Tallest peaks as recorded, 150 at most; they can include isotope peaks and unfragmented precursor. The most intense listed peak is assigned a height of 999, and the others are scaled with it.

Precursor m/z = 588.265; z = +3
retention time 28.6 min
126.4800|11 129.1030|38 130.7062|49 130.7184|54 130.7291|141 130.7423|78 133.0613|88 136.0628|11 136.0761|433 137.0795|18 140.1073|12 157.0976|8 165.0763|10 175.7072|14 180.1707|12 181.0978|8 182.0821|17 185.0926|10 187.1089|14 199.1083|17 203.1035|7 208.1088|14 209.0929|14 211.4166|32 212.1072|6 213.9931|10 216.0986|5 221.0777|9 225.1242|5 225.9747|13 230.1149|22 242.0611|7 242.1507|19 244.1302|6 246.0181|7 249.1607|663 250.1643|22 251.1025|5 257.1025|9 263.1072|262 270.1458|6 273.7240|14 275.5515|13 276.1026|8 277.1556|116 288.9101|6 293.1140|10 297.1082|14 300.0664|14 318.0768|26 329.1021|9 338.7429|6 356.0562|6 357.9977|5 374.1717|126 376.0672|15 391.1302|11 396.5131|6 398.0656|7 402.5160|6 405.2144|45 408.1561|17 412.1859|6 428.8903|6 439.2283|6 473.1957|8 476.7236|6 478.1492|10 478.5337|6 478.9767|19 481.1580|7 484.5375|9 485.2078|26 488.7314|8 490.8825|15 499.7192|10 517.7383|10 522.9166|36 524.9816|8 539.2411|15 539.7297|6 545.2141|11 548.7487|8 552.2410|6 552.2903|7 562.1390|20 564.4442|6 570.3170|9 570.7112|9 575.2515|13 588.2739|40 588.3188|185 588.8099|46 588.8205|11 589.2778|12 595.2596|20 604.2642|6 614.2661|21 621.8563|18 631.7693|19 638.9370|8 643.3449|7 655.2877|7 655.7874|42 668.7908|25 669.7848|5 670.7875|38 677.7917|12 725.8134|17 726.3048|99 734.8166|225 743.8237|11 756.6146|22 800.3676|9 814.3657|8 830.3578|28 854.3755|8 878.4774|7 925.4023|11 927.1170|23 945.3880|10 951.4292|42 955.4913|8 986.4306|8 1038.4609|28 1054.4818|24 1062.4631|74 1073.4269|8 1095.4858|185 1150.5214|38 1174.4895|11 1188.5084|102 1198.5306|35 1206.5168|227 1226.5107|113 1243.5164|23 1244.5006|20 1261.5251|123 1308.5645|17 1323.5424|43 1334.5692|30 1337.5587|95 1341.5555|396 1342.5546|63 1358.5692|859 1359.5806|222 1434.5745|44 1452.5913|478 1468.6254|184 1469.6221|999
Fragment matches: 133.0613 [y(1) +N], 408.1561 [y(4) +SGM], 545.2141 [y(5) +H], 830.3578 [y(7) +RE], 945.3880 [y(8) +D], 473.1957 [y(8)^2+], 1174.4895 [y(10) +TQ], 1261.5251 [y(11) +S], 1358.5692 [y(12) +P], 743.8237 [y(13)^2+ +Q], 800.3676 [y(14)^2+ +I], 277.1556 [b(2) +YI], 405.2144 [b(3) +Q], 391.1302 [y(4)-NH3], 1243.5164 [y(11)-H2O], 1244.5006 [y(11)-NH3], 1341.5555 [y(12)-NH3], 670.7875 [y(12)-H2O^2+], 1468.6254 [y(13)-H2O], 1469.6221 [y(13)-NH3], 734.8166 [y(13)-H2O^2+], 249.1607 [a(2)], 157.0976 [int PS-CO], 185.0926 [int PS], 230.1149 [int TQ], 242.1507 [int IQ], 276.1026 [int SGM], 136.0761 [immonium Y], 137.0795 [immonium Y iso1], 250.1643 [a(2) iso1], 1342.5546 [y(12)-NH3 iso1], 1359.5806 [y(12) iso1]
Top hit: YIQPSTQDREHSGMN
Reliability: 0.99
Molecular formula: C72H111N23O27S
Calculated mass: 1761.7740 Da
Bonds covered: 10 of 14
Protein's organism: Homo sapiens
Neutral mass: 1761.773 Da
Residues whose order the peaks leave open: T6-Q7, R9-E10, S12-M14

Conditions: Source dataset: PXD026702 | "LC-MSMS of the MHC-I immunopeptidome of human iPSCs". The sample comes from Homo sapiens. Recorded for this sample: strain: Fibro-iPSC; material: cells; treatment: untreated; extract: MHC class I immunoprecipitation (W6/32). The spectra come from peptides that were not subjected to protease digestion. Tandem mass spectra were obtained on Q Exactive HF.